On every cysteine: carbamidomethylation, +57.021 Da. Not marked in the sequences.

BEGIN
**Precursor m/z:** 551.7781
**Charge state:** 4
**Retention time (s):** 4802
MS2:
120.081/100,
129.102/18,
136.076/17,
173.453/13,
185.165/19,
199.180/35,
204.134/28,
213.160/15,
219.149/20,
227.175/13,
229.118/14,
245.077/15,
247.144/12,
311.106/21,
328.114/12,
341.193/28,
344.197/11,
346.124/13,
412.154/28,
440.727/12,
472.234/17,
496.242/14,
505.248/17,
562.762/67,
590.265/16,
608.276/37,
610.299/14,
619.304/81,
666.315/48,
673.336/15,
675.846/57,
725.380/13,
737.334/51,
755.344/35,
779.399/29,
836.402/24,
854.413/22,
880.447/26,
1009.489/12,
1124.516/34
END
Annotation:
- imm(F), 120.081
- y11^2+, 619.304
- y10^2+, 562.762
- y12^2+, 675.846
- b6-H2O, 737.334
- y6, 666.315
- b5, 608.276
- internal LL-CO, 199.180
- b6, 755.344
- y10, 1124.516
- y7, 779.399
- y3, 341.193
- b3, 412.154
- y2, 204.134
- y8, 880.447
- b7-H2O, 836.402
- b7, 854.413
- b2, 311.106
- internal VF-CO, 219.149
- internal VL-CO, 185.165
- y1-H2O, 129.102
- y4, 472.234
- y9^2+, 505.248
- imm(Y), 136.076
- b5-H2O, 590.265
- internal DE, 245.077
- internal VL, 213.160
- y11-H2O^2+, 610.299
- y9-H2O^2+, 496.242
- internal LD, 229.118
- internal DET, 346.124
- y13^2+, 725.380
- internal LL, 227.175
- internal DET-H2O, 328.114
- y8^2+, 440.727
- y9, 1009.489
- internal VF, 247.144
- internal PVF, 344.197
Best match: YM[Oxidation]TPVFVLLDETLGHMHGK
Estimated confidence: 0.98
Modified residues: oxidation on M2 | Theoretical neutral mass: 2203.0806 Da | Mass error: +1.2 ppm | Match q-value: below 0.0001 | Measured neutral mass: 2203.083 Da | Order not fixed by the main ion series: Y1-M2, P4-V5, G14-H15, G18-K19

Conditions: Species listed for the study: Sulfurospirillum multivorans and Sulfurospirillum cavolei NBRC 109482. Experimental condition: material: cells; extract: crude extract, short SDS gel cleanup. The peptides come from proteins digested with trypsin. Acquisition details: instrument Orbitrap Fusion, fragmentation HCD.